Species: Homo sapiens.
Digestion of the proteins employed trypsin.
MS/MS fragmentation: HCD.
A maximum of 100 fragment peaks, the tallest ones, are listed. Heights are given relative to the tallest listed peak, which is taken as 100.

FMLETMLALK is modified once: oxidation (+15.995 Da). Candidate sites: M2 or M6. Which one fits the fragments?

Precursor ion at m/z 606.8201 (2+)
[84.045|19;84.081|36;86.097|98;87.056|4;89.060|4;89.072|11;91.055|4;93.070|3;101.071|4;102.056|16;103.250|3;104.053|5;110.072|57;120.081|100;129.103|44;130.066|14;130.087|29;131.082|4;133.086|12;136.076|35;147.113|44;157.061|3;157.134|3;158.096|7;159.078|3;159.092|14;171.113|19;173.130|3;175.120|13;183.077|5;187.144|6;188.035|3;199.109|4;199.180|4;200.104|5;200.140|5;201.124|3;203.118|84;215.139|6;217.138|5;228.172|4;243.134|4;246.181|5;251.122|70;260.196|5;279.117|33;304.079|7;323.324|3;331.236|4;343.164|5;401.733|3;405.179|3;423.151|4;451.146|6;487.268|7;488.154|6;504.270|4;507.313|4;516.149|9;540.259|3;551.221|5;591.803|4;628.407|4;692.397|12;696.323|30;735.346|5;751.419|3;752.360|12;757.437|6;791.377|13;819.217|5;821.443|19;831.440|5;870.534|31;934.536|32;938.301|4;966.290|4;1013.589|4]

Site assignment: M6 (FMLETM(ox)LALK). What is seen for b2 at 279.117, y7 at 821.443 and y8 at 934.536 fits M6 and does not fit M2.

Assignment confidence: very high, 98%
Explained peaks: [(84.045, "immonium E-H2O"), (84.081, "immonium K-NH3"), (86.097, "immonium L/I"), (102.056, "immonium E"), (104.053, "immonium M"), (120.081, "immonium F"), (129.103, "y1-H2O"), (130.087, "y1-NH3"), (147.113, "y1"), (215.139, "LE-CO internal"), (243.134, "LE internal"), (251.122, "a2"), (260.196, "y2"), (279.117, "b2"), (331.236, "y3"), (628.407, "y6-CH4SO"), (692.397, "y6"), (821.443, "y7"), (870.534, "y8-CH4SO"), (934.536, "y8")]